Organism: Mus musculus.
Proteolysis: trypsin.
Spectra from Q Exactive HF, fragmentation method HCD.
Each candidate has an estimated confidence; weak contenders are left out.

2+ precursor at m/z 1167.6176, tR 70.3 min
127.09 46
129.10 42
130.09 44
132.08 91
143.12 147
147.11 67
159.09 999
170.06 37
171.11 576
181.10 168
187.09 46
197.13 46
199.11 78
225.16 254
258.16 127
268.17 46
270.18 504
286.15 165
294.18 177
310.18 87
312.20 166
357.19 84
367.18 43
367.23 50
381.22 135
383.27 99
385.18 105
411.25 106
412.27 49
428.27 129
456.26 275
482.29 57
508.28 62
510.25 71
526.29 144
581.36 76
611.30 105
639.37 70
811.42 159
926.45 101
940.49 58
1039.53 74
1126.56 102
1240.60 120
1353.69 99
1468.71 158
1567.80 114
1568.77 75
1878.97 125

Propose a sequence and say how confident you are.
VAVWPTLVDINSLDSLTEAYK (0.99)

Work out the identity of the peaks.
147.11 is y1 | 310.18 is y2 | 381.22 is y3 | 510.25 is y4 | 611.30 is y5 | 811.42 is y7 | 926.45 is y8 | 1039.53 is y9 | 1126.56 is y10 | 1240.60 is y11 | 1353.69 is y12 | 1468.71 is y13 | 1567.80 is y14 | 1878.97 is y17 | 171.11 is b2 | 270.18 is b3 | 456.26 is b4 | 129.10 is y1-18 | 130.09 is y1-17 | 143.12 is a2 | 428.27 is a4 | 181.10 is internal-PT-18 | 199.11 is internal-PT | 258.16 is internal-VW-28 | 286.15 is internal-VW | 357.19 is internal-AVW | 367.18 is internal-WPT-18 | 385.18 is internal-WPT | 526.29 is internal-PTLVD | 639.37 is internal-PTLVDI | 159.09 is imm. W